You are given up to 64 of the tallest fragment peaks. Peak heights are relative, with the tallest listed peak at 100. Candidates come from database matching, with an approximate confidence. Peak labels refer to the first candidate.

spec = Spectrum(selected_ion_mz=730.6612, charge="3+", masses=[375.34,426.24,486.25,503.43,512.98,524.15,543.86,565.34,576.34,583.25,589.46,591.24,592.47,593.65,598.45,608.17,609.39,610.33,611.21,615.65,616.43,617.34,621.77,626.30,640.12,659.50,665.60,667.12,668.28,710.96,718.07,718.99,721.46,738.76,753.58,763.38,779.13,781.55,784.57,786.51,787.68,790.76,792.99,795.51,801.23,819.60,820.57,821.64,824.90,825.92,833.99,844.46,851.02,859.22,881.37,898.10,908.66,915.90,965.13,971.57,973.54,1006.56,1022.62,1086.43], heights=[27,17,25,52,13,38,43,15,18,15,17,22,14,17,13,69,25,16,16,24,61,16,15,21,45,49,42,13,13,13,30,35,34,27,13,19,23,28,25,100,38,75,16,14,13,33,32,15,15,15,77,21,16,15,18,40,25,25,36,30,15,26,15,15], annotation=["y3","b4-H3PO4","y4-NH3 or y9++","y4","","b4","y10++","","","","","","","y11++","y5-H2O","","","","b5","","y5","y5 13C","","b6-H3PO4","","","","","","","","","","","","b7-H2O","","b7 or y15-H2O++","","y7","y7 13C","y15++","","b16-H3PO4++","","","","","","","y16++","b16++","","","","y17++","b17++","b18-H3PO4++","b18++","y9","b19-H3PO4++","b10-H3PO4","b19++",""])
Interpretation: S[Phospho]VEQSIGGS[Phospho]VDGQGLLQLDK
Reliability: 55%
Runners-up: SVEQS[Phospho]IGGS[Phospho]VDGQGLLQLDK - 25%; S[Phospho]VEQS[Phospho]IGGSVDGQGLLQLDK - 20%
The peaks do not settle the modification site.
Observed mass: 2188.962 Da

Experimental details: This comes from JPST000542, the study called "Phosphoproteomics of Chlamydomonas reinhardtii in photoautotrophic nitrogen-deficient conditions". Conditions of this sample: organism: Chlamydomonas reinhardtii; material: cells; genotype: wild type; medium: photoautotrophic, nitrogen-deficient, air with 5% CO2. Proteins were digested with trypsin. The instrument in this experiment was LTQ Orbitrap. Fragments were measured at unit resolution, so match them within 0.5 m/z.